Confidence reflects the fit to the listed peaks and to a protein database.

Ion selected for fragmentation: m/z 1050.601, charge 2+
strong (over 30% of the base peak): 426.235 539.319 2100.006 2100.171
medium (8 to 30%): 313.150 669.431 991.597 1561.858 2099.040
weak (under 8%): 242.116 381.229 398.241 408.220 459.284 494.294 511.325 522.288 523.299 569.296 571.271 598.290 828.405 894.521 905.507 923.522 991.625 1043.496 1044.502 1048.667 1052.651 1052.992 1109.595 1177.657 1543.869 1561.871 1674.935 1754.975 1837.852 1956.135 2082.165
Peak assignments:
ion	m/z
y(4)	459.28
y(6)	669.43
y(10)	991.60
y(12)	1177.66
y(16)	1561.86
y(17)	1674.94
y(18) 2+	894.52
y(20)	1956.14
b(2)	242.12
b(3)	313.15
b(4)	426.24
b(5)	539.32
b(9)	923.52
b(11)	1109.60
b(18)	1754.98
y(16)-H2O	1543.87
b(4)-H2O	408.22
b(9)-H2O	905.51
a(4)	398.24
a(5)	511.33
precursor	2100.17
int(PSTVEG)	571.27
Sequences that fit:
- (cam)-SPALLPSTVEGPPGAPLLQAK, probability 90%
Elemental formula: C95H158N24O29
Calculated monoisotopic mass: 2099.1627 Da
Explained intensity: 77%
Backbone bonds with an ion: 10 of 20
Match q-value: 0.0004
From protein: 182 kDa tankyrase-1-binding protein (Tnks1bp1, P58871)
Precursor neutral mass: 2099.187 Da

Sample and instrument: Taxonomy: Mus musculus. Sample details: material: bone marrow myeloma cells; treatment: immunoprecipitation with anti-YBX1 antibody; extract: YBX1 immunoprecipitate, in-gel trypsin digest. Peptides were produced with trypsin as the protease. The mass spectrometer used was Q Exactive HF, with CID as the fragmentation method.